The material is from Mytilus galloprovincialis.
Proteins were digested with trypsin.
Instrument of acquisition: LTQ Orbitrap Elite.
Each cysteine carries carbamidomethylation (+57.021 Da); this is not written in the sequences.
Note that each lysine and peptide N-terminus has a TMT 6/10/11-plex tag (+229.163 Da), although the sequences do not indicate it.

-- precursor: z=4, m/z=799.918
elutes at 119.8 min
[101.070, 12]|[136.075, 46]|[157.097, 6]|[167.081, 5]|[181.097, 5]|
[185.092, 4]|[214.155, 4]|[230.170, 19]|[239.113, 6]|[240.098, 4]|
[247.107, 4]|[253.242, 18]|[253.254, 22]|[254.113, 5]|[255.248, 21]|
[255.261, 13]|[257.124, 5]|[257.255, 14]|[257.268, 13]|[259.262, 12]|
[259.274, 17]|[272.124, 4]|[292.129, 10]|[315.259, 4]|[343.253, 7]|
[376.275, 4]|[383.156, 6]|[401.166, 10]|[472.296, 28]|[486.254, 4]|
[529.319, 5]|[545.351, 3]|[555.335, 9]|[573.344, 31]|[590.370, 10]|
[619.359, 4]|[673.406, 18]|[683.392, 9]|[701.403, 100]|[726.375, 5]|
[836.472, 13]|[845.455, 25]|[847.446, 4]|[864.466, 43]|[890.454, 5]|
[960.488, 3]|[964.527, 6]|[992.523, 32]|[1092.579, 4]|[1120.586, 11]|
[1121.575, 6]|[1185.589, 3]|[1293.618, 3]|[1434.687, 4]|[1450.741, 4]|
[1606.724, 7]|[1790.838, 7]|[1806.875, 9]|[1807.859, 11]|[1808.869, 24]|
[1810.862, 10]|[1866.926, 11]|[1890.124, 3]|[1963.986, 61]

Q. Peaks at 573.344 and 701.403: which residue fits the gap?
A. A gap of 128.059 fits glutamine (Q), residue mass 128.059.

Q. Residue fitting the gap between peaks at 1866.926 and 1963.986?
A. The spacing of 97.060 matches proline (P), whose residue mass is 97.053.

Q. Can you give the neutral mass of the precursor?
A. The m/z less the proton mass (1.00728), all multiplied by 4, is 3195.643 Da.

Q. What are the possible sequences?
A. LETQYQQLPSSEITFSNRPENEK
Estimated confidence: confident

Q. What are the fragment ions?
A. 101.070 = Imm-Q, 136.075 = Imm-Y, 157.097 = int PS-CO, 167.081 = int PS-H2O, 185.092 = int PS, 230.170 = intact tag, 254.113 = int PSS-H2O, 257.124 = int QQ, 272.124 = int PSS, 292.129 = int QY, 315.259 = a1, 343.253 = b1, 376.275 = y1, 401.166 = int PSSE, 472.296 = b2, 545.351 = a3, 555.335 = b3-H2O, 573.344 = b3, 619.359 = y3, 673.406 = a4, 683.392 = b4-H2O, 701.403 = b4, 836.472 = a5, 845.455 = y5, 847.446 = b5-NH3, 864.466 = b5, 890.454 = y13++, 964.527 = a6, 992.523 = b6, 1092.579 = a7, 1120.586 = b7, 1450.741 = y10, 1866.926 = y14, 1963.986 = y15

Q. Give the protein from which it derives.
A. Vitellinogen open beta-sheet domain-containing protein (MGAL_10B011716, A0A8B6HL13), residues 1271 to 1293.

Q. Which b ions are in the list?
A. b1, b2, b3, b4, b5, b6 and b7.

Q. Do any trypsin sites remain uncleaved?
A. No, none.

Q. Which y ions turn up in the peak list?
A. y1, y3, y5, y10, y13, y14 and y15.